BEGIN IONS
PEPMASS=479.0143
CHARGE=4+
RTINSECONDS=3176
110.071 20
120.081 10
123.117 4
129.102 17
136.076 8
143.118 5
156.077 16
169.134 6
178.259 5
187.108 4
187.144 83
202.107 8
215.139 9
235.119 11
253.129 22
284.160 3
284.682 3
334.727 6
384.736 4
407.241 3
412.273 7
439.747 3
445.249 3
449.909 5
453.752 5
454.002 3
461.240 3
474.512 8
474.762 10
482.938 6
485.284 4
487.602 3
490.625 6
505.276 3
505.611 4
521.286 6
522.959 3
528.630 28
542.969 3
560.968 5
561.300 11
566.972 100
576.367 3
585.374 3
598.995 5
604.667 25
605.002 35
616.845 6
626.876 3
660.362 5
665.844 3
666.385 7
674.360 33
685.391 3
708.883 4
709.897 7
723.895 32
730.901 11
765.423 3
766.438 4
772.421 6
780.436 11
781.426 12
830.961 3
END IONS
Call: TLDHIRALDRLQEVPH
Confidence: firm
Modifications: none | Elemental formula: C83H137N27O25 | Monoisotopic mass: 1912.0279 Da | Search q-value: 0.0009
Fragment ions:
110.07 immonium H
156.08 y1
187.14 a2
215.14 b2
235.12 y2-H2O
253.13 y2
439.75 y7²⁺
445.25 y11³⁺
453.75 y15⁴⁺
454.00 y15⁴⁺ M+1
474.51 precursor-H2O⁴⁺
474.76 precursor-NH3⁴⁺
521.29 b13³⁺
528.63 y13³⁺
566.97 y14³⁺
604.67 y15³⁺
605.00 y15³⁺ M+1
772.42 b13-H2O²⁺
781.43 b13²⁺
830.96 b14²⁺

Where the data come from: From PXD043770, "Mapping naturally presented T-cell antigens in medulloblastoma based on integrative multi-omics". Source organism: Homo sapiens. Sample details: material: brain tumor tissue; clinical group: medulloblastoma; extract: HLA class II immunoprecipitation (Tü39 and L243). Which protease was used? None; the peptides were measured undigested. MS/MS on Orbitrap Fusion Lumos, fragmentation by HCD.